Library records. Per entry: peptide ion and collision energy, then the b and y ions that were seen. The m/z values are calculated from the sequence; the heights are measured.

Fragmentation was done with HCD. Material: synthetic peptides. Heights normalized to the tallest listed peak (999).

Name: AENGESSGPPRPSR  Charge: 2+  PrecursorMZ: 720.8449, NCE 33
> 175.119; 428 <y1>
> 201.087; 150 <b2>
> 359.204; 296 <y3>
> 383.720; 110 <y7 2+>
> 427.236; 92 <y8 2+>
> 470.752; 643 <y9 2+>
> 563.784; 145 <y11 2+>
> 620.805; 999 <y12 2+>
> 685.326; 61 <y13 2+>
> 709.410; 93 <y6>
> 940.496; 86 <y9>
> 1082.486; 137 <b11>
> 1266.571; 98 <b13>

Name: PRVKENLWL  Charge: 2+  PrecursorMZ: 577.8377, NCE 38
> 132.102; 112 <y1>
> 254.161; 369 <b2>
> 318.181; 306 <y2>
> 353.230; 140 <b3>
> 362.709; 150 <b6 2+>
> 419.251; 296 <b7 2+>
> 481.325; 156 <b4>
> 512.290; 157 <b8 2+>
> 610.367; 261 <b5>
> 724.410; 999 <b6>
> 837.494; 724 <b7>

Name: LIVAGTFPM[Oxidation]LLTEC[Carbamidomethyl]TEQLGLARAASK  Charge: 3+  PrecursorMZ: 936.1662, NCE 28
> 147.113; 35 <y1>
> 227.175; 789 <b2>
> 326.244; 351 <b3>
> 397.281; 81 <b4>
> 454.302; 44 <b5>
> 555.350; 45 <b6>
> 572.328; 29 <y11 2+>
> 603.357; 36 <y6>
> 767.388; 36 <y14 2+>
> 773.463; 51 <y8>
> 817.912; 92 <y15 2+>
> 874.454; 67 <y16 2+>
> 1053.040; 999 <y19 2+>
> 1126.574; 318 <y20 2+>
> 1177.098; 157 <y21 2+>
> 1205.609; 577 <y22 2+>
> 1241.127; 525 <y23 2+>
> 1290.662; 397 <y24 2+>
> 1404.726; 45 <y13>
> 1634.817; 44 <y15>